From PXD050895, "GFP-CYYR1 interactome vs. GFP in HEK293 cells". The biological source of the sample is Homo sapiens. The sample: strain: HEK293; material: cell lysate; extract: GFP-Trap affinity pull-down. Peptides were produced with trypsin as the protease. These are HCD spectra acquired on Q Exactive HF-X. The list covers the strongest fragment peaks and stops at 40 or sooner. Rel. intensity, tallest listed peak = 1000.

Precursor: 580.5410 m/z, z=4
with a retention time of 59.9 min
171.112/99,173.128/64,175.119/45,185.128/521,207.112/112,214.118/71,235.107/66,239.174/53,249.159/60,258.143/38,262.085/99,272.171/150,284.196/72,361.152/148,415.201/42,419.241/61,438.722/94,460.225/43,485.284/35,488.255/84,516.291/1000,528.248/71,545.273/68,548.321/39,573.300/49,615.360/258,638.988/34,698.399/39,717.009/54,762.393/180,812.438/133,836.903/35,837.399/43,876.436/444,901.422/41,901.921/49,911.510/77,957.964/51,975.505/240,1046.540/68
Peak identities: 836.903 [y14^2]; 901.422 [y15^2]; 717.009 [y18^3]; 171.112 [b2]; 957.964 [b17^2]; 638.988 [b17^3]; 258.143 [y2-H2O]; 837.399 [y14^2 M+1]; 901.921 [y15^2 M+1]
Proposed peptide: GIAYIEFKTEADAEKTFEEK
Probability correct: 0.60
Alternatives: other (confidence 0.40)
Precursor neutral mass: 2318.135 Da